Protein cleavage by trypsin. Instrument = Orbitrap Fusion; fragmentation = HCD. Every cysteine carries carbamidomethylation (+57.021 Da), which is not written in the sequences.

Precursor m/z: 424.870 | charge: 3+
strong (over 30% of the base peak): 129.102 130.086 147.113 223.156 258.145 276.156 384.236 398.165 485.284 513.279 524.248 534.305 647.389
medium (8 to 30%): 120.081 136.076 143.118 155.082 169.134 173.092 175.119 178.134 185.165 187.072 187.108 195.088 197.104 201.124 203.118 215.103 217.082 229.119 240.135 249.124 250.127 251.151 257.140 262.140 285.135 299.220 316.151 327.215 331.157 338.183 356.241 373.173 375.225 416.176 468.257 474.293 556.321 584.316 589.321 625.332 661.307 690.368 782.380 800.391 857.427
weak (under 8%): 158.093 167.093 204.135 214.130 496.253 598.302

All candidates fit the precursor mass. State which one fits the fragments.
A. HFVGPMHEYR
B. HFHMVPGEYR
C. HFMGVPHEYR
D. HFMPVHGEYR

HFMPVHGEYR, choice D.

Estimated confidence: 99%
Fragment assignments: 120.081 (immonium F), 136.076 (immonium Y), 158.093 (y1-NH3), 175.119 (y1), 257.140 (a2), 285.135 (b2), 331.157 (y5^2), 338.183 (y2), 398.165 (b3-H2O), 416.176 (b3), 524.248 (y4), 661.307 (y5), 857.427 (y7)